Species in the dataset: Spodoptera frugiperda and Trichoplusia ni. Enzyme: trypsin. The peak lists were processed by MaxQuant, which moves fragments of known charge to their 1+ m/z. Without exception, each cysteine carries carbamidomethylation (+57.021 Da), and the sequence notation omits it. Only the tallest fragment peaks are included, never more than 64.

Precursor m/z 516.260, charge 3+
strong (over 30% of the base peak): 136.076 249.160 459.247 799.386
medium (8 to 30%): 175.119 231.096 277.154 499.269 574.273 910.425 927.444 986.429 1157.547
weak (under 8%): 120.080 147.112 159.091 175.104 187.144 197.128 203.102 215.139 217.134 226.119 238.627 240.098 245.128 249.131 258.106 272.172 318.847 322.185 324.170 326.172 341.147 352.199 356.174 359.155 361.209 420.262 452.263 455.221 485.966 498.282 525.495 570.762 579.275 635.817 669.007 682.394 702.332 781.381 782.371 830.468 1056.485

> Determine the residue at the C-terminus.
Arginine, written R.

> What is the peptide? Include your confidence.
LYITEQPQN(+0.98)HFR
Reliability: 0.99

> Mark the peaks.
120.08	immonium F
136.08	immonium Y
175.12	y1
187.14	internal IT-CO
197.13	internal IT-H2O
203.10	internal TE-CO
215.14	internal IT
226.12	internal QP
231.10	internal TE
240.10	internal EQ-H2O
249.16	a2
258.11	internal EQ
277.15	b2
322.19	y2
341.15	internal PQN(+0.98)
359.16	internal TEQ
459.25	y3
570.76	y9-NH3²⁺
574.27	y4
579.28	y9²⁺
635.82	y10²⁺
702.33	y5
799.39	y6
910.43	y7-NH3
927.44	y7
1056.49	y8

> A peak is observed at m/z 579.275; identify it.
The peak at m/z 579.275 comes from y9²⁺, that is, the last 9 residues (TEQPQNHFR), charge 2+.

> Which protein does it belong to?
Uncharacterized protein LOC113500911 (LOC113500911, A0A7E5WAG9, Trichoplusia ni), residues 61 to 72.

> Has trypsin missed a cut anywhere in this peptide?
Missed cleavages: none.

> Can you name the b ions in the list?
b2.